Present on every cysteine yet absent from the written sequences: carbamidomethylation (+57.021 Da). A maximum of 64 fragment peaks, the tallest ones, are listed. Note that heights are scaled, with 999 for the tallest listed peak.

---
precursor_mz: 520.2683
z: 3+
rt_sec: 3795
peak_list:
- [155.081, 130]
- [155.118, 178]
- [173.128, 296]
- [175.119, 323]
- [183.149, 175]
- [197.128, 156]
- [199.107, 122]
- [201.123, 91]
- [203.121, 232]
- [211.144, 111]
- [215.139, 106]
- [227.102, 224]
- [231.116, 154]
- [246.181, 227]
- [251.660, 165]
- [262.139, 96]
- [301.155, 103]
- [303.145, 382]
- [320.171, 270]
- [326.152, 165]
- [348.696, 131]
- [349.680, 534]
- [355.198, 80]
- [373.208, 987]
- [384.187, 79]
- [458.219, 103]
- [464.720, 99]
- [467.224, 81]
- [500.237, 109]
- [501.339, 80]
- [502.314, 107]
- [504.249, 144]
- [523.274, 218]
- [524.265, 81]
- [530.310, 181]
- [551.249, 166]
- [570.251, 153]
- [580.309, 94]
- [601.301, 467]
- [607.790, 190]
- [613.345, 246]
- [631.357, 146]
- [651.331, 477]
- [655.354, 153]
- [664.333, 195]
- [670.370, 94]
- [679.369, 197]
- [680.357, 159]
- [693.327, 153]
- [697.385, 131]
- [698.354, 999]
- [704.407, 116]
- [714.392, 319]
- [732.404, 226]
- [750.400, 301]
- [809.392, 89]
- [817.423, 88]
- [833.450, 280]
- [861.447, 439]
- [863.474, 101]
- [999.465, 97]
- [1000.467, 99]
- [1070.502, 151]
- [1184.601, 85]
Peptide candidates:
1) YRPLTTEPPMPEK, 99%
Modifications: none
Calculated mass: 1557.7861 Da
Share of listed intensity explained: 53%
Bonds covered: 8 of 12
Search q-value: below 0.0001
Protein match: Glycosyltransferase 61 catalytic domain-containing protein (SPO3864, Q5LLQ7)
Residues: 65-77
Taxon: Ruegeria pomeroyi
Neutral mass: 1557.783 Da
Stretches of unproven order: Y1-R2, P3-L4, P11-K13
Annotation:
int. PL-CO: 183.149
int. EP-CO: 199.107
int. PL: 211.144
int. LT: 215.139
int. EP: 227.102
y5 2+: 301.155
b2-NH3: 303.145
b2: 320.171
int. PPM: 326.152
y6 2+: 349.680
y3-H2O: 355.198
y3: 373.208
a4: 502.314
y4: 504.249
b4: 530.310
y5: 601.301
b5-H2O: 613.345
b5: 631.357
y6: 698.354
a6: 704.407
b6-H2O: 714.392
b6: 732.404
y7-H2O: 809.392
a7: 833.450
b7: 861.447
Probably mixed in: VPASGATLIVGAPNHR, charge 3, m/z 520.63; its peaks: y1 175.119, b2 197.128, y4 523.274, y6 651.331, b8 697.385, y7 750.400

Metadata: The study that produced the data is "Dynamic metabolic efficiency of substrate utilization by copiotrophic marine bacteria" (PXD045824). The study covers Alteromonas macleodii and Ruegeria pomeroyi DSS-3. Digested with trypsin. Data were collected on Orbitrap Fusion.